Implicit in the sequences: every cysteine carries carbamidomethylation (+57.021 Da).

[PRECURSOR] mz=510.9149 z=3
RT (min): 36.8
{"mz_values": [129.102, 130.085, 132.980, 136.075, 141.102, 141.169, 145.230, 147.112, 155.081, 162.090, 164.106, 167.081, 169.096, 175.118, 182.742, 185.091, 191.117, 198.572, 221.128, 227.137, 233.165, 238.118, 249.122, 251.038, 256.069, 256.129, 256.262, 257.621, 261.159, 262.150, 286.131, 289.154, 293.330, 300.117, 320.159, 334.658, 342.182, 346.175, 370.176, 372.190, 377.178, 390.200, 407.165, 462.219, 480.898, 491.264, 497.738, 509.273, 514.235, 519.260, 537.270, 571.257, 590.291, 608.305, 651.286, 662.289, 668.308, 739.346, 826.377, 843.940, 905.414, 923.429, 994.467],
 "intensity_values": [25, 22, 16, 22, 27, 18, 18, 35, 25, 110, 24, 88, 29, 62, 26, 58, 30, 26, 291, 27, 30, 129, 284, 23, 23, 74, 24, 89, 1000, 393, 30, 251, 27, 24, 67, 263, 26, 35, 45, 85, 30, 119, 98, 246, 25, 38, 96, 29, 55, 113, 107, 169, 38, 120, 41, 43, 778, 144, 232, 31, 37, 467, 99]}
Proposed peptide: [+26.0157]-YVTFAPSAPGHDSR
Probability: 90%
Alternative assignments: none
PTMs: an acetaldehyde adduct on the N-terminus; Error: -2.2 ppm; Backbone bonds with an ion: 12 of 13; Protein match: OmpA/MotB domain protein (Fjoh_0697, A5FM39)
Peak annotations:
136.075,immonium Y
141.102,internal AP-CO
155.081,internal PG
162.090,a1
167.081,internal PS-H2O
169.096,internal AP
175.118,y1
185.091,internal PS
221.128,internal TF-CO
238.118,internal APS-H2O
249.122,internal TF
256.129,internal APS
257.621,y4++
261.159,a2
262.150,y2
286.131,y5++
289.154,b2
320.159,internal TFA
334.658,y6++
370.176,y7++
372.190,b3-H2O
377.178,y3
390.200,b3
407.165,internal PGHD
462.219,y9++
497.738,y10++
509.273,a4
514.235,y4
519.260,b4-H2O
537.270,b4
571.257,y5
590.291,b5-H2O
608.305,b5
651.286,y6-NH3
668.308,y6
739.346,y7
826.377,y8
905.414,y9-H2O
923.429,y9
994.467,y10

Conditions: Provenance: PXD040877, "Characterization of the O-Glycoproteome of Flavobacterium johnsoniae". The sample originates from Flavobacterium johnsoniae UW101. Sample conditions: strain: UW101; extract: SDS-PAGE gel bands, trypsin digest. Digestion enzyme: trypsin. Instrument = Orbitrap Fusion Lumos.